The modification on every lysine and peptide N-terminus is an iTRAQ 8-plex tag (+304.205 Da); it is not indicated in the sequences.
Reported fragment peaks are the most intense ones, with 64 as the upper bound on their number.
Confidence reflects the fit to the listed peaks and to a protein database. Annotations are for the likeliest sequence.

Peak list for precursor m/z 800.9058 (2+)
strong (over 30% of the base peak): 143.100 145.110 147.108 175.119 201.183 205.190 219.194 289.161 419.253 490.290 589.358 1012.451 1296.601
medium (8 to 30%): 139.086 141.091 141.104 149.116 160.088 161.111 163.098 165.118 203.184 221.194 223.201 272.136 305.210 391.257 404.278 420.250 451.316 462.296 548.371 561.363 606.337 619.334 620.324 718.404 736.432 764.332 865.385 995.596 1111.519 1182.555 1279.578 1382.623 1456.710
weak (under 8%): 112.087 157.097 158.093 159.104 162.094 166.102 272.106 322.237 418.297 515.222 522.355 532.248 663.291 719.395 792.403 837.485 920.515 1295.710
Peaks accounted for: 419.253 = b1, 490.290 = b2, 1012.451 = y8, 289.161 = y2, 175.119 = y1, 589.358 = b3, 1182.555 = y10, 305.210 = cleaved tag, 1111.519 = y9, 462.296 = a2, 865.385 = y7, 272.136 = y2-NH3, 736.432 = b4, 561.363 = a3, 764.332 = y6, 391.257 = a1, 532.248 = y4, 719.395 = b4-NH3, 663.291 = y5, 158.093 = y1-NH3, 112.087 = immonium R-NH3, 920.515 = b6-H2O, 515.222 = y4-NH3, 792.403 = precursor-NH3^2+, 837.485 = b5
Putative peptide: NAVFTTMNENR
Certainty: 0.99
Mods: only the fixed ones | Molecular formula: C60[13C]7H109N20[15N]O22S | Intensity explained: 40% | Cleavages seen: 9 of 10 | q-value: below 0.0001 | Source protein: Isocitrate dehydrogenase [NAD] subunit, mitochondrial (A0A3Q1FD69) | Position in protein: 353-363 | Species: Acanthochromis polyacanthus | Observed mass: 1599.797 Da

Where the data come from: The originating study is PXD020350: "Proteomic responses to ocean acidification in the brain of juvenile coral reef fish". Derived from Acanthochromis polyacanthus. Conditions of this sample: material: whole brain; time: juvenile, 5 weeks old; extract: protein, tryptic peptides, SCX fractionated; mixed channels: control and elevated CO2 (short-term, long-term, inter-generational) for sensitive and tolerant parental phenotypes. The sample was digested using trypsin. Spectra were acquired on Q Exactive HF.